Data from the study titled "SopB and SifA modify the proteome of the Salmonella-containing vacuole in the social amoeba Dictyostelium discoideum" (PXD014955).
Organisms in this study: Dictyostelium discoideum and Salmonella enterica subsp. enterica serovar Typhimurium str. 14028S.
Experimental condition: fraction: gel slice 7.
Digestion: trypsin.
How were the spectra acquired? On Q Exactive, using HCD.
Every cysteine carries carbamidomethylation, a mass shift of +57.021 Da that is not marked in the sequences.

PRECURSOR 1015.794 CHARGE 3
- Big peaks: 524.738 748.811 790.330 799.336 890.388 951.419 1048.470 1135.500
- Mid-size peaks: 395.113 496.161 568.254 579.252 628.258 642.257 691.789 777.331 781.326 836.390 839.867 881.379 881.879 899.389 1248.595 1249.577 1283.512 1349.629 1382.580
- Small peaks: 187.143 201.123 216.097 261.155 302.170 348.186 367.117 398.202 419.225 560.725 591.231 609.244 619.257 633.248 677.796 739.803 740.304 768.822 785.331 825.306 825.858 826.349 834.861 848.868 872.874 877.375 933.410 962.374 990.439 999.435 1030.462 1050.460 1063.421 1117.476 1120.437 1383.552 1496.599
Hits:
1) CN[Ammonia-loss]HTLTDHTGYVNTVTISPDGSLCASGGK - moderate, 75%
Fragment ions:
mz,ion
1048.47,y11
790.33,b14-H2O²⁺
890.39,b16-H2O²⁺
1135.50,y12
799.34,b14²⁺
748.81,b13²⁺
951.42,y10
524.74,y11²⁺
1349.63,y14
836.39,y9
642.26,b11²⁺
691.79,b12²⁺
839.87,b15-H2O²⁺
1382.58,b12
496.16,b4
395.11,b3
568.25,y12²⁺
899.39,b16²⁺
1248.60,y13
579.25,y6
1283.51,b11
348.19,y4
1030.46,y11-H2O
825.31,b7
216.10,internal-NT
848.87,b15²⁺
560.73,b10²⁺
201.12,internal-TV
609.24,b5
962.37,b8
1496.60,b13
1120.44,b10
591.23,b5-H2O
302.17,internal-TVT
1117.48,y12-H2O
740.30,b13-NH3²⁺
990.44,b18-H2O²⁺
1063.42,b9
739.80,b13-H2O²⁺
419.23,y5
261.16,y3
933.41,y10-H2O
367.12,a3
633.25,b11-H2O²⁺